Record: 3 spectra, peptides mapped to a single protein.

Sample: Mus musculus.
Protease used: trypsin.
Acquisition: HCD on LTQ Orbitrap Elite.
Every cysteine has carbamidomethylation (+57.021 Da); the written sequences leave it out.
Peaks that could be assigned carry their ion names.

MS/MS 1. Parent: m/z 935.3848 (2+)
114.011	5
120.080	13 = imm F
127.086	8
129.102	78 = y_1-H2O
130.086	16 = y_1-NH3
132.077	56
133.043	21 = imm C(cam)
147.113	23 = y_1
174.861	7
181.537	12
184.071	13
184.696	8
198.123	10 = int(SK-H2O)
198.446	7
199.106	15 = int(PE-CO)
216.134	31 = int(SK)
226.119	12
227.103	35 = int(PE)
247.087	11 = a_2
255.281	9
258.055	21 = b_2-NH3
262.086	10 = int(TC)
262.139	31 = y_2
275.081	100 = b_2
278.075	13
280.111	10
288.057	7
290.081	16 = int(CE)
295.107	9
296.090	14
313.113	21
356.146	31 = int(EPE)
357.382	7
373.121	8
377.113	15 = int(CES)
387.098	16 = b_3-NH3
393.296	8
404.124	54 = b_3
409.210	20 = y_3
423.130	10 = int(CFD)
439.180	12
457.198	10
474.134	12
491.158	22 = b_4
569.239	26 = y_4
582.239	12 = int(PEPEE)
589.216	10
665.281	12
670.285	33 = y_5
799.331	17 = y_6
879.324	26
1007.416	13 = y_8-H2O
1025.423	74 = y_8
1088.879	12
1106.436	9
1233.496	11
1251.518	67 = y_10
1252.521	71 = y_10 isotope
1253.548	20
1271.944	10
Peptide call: NCESKPEPEETCFDK
Conf.: 0.99

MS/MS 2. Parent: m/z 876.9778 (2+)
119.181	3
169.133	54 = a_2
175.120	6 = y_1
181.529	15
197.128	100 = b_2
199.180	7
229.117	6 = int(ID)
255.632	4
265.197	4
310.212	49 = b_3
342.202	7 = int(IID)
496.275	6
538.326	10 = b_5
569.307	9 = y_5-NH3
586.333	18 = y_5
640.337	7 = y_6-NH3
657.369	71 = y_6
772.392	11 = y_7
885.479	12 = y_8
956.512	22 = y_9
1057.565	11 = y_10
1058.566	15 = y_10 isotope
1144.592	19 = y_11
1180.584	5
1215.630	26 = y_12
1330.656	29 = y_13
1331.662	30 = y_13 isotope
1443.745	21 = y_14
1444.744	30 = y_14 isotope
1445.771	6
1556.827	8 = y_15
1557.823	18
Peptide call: PVIIDASTAIDAPSNLR
Conf.: 0.99

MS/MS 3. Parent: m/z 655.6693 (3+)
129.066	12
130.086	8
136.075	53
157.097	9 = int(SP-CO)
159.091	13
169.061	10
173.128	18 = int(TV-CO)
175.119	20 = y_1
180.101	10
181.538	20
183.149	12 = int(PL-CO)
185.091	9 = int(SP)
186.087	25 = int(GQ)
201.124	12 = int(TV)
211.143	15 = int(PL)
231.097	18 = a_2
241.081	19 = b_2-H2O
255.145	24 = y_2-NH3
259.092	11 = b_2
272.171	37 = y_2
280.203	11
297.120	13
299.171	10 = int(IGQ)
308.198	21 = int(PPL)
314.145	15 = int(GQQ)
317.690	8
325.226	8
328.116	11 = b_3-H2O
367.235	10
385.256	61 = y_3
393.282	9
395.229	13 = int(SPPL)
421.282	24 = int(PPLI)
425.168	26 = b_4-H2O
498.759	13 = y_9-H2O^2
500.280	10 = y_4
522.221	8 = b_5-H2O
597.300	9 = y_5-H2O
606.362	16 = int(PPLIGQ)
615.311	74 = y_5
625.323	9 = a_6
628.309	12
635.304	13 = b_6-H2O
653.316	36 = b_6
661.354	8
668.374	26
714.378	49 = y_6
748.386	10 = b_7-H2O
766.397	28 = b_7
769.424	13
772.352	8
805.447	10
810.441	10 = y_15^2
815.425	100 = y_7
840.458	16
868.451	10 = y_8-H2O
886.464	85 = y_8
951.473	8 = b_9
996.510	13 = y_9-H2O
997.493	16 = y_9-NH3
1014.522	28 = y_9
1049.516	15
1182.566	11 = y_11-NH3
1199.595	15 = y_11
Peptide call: EESPPLIGQQATVS(fo)DIPR
Conf.: 0.90

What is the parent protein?
Fibronectin (Fn1, P11276).